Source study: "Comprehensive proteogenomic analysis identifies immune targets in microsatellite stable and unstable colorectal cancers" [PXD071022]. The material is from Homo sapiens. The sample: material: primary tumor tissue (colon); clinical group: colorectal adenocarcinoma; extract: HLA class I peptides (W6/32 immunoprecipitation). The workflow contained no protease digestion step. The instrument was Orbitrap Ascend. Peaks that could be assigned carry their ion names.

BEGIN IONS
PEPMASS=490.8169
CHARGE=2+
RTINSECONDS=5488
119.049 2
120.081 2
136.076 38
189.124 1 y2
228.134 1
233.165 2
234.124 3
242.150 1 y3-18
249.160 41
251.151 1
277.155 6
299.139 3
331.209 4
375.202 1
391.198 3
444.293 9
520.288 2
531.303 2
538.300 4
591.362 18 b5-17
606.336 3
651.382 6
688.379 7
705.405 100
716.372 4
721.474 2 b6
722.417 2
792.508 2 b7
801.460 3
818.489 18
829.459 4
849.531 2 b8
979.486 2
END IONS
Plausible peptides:
* KHITKIAGL	60%
Observed mass: 979.619 Da